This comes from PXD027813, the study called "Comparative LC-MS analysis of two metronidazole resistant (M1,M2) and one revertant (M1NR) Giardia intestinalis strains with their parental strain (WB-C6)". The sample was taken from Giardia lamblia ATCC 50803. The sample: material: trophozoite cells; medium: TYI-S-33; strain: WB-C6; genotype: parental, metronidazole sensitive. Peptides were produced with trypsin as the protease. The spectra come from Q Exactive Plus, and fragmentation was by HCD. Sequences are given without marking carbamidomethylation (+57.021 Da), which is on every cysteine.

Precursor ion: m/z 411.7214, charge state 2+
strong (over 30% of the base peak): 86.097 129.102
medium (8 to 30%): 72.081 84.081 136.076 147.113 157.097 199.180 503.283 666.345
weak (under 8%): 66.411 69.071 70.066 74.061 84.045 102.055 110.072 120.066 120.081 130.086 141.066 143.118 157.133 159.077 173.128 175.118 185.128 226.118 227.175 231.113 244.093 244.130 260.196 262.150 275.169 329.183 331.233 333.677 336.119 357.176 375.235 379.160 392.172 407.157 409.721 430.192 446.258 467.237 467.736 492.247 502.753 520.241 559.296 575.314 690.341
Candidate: GVYGDAIK (confidence 99%)
Chemical formula: C37H59N9O12 | Calculated monoisotopic mass: 821.4283 Da | Precursor mass error: -0.1 ppm | Intensity explained: 76% | Cleavages seen: 6 of 7
Marked peaks: 147.113 -> y1 | 260.196 -> y2 | 331.233 -> y3 | 446.258 -> y4 | 503.283 -> y5 | 666.345 -> y6 | 333.677 -> y6++ | 157.097 -> b2 | 130.086 -> y1-NH3 | 129.102 -> a2 | 157.133 -> internal AI-CO | 185.128 -> internal AI | 244.093 -> internal GDA | 336.119 -> internal YGD | 357.176 -> internal GDAI | 407.157 -> internal YGDA | 72.081 -> immonium V | 84.081 -> immonium K-NH3 | 86.097 -> immonium L/I | 136.076 -> immonium Y